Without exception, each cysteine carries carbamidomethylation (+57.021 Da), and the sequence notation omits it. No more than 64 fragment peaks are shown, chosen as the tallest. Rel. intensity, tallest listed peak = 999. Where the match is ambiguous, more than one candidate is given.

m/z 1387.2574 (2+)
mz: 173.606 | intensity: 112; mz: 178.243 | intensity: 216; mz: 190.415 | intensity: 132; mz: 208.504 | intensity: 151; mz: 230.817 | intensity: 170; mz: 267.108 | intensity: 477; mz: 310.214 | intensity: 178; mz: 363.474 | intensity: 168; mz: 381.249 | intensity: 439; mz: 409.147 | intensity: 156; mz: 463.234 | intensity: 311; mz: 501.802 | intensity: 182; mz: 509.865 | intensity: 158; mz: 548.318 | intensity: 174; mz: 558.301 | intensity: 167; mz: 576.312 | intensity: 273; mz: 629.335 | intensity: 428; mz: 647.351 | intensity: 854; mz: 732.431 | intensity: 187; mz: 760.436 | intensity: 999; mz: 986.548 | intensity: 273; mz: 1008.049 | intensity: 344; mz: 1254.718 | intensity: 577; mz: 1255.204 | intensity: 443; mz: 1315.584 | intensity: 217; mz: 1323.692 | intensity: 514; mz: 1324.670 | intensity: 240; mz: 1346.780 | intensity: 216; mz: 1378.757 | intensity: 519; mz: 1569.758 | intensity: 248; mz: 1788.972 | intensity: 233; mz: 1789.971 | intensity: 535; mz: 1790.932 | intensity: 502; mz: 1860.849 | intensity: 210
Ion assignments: y15+ at 1788.972, b2+ +EH at 267.108, b4+ +PV at 463.234, b5+ +L at 576.312, b6+ +A at 647.351, b7+ +L at 760.436, b5-H2O+ at 558.301, b6-H2O+ at 629.335, a5+ at 548.318, prec-NH3++ at 1378.757, int PVL at 310.214, int PVLA at 381.249
Rank 1: EHPVLALPGAPAQFPVLEEHRPLQK
Certainty: high
Modifications: none; Chemical formula: C128H201N35O34; Theoretical neutral mass: 2772.5075 Da; Cleavages seen: 6 of 24; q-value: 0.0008; Source protein: GDP-fucose protein O-fucosyltransferase 1 (POFUT1, Q9H488); Position in protein: 186-210; Species: Homo sapiens; Observed mass: 2772.500 Da

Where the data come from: Organism(s): Homo sapiens. Conditions of this sample: material: retinal pigment epithelium, organelle-enriched fraction; clinical group: early AMD (Minnesota Grading System stage 2). Protein cleavage by trypsin. MS instrument: Orbitrap Fusion Lumos.